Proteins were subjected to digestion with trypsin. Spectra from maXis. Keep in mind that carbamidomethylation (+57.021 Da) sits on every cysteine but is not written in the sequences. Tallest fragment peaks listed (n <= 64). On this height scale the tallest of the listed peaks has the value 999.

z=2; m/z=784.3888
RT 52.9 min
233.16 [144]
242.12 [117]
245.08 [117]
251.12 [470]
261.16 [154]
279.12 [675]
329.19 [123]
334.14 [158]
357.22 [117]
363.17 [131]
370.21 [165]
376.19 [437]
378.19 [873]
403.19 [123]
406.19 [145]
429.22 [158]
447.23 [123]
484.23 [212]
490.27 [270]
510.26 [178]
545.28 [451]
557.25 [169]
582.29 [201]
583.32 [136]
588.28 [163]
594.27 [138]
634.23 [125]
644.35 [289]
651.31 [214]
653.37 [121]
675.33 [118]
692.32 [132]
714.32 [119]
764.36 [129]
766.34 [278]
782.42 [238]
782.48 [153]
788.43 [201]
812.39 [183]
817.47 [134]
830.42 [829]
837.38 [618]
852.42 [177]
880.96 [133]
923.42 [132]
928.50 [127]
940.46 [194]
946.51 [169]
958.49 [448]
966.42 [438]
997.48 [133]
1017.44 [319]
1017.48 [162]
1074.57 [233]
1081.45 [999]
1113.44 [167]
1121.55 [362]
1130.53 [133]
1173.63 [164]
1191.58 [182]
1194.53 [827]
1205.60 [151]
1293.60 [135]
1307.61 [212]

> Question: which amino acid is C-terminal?
Arginine, symbol R.

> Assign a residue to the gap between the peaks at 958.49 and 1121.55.
The step is 163.06; tyrosine (Y) has residue mass 163.06 and matches it.

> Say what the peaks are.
[(233.16, "a2"), (261.16, "b2"), (334.14, "internal FDA"), (363.17, "internal AYQ"), (376.19, "b3"), (447.23, "b4"), (545.28, "y4"), (644.35, "y5"), (830.42, "y6"), (958.49, "y7"), (1121.55, "y8"), (1307.61, "y10")]

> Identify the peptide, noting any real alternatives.
IFDAYQWVQQNR
Reliability: 0.99

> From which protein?
Structural maintenance of chromosomes protein 5 (SMC5, Q9LFS8), residues 435 to 446; the same sequence is also encoded elsewhere (other genes: 4).

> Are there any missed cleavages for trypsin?
There are none.